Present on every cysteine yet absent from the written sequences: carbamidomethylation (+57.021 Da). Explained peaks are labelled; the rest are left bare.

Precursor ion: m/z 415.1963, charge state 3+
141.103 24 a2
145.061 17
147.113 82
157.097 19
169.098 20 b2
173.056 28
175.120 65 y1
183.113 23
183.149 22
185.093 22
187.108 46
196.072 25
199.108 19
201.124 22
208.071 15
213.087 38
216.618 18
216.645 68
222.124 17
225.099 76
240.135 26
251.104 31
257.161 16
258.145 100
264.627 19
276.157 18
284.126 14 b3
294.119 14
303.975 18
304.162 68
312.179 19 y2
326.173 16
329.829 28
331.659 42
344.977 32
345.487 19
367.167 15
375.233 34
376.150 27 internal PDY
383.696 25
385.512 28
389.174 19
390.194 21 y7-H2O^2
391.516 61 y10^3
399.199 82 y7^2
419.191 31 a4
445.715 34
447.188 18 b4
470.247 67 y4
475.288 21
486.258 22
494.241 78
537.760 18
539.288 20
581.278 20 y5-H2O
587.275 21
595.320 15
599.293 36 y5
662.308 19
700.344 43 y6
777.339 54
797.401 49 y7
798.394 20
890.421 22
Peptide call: APDYPTEGTHR
Certainty: very strong, 99%
PTMs: none | Chemical formula: C53H78N16O19 | Calculated mass: 1242.5629 Da | Error: +3.3 ppm | Share of listed intensity explained: 29% | Cleavages seen: 9 of 10 | Protein match: NIF3-like protein 1 (NIF3L1, Q05B89) | Residues: 158-168 | Organism: Bos taurus | Order not fixed by the main ion series: G8-T9

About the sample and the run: The sample was taken from Bos taurus. Digestion was done with trypsin. For these measurements the instrument was Q Exactive and fragmentation was done by HCD.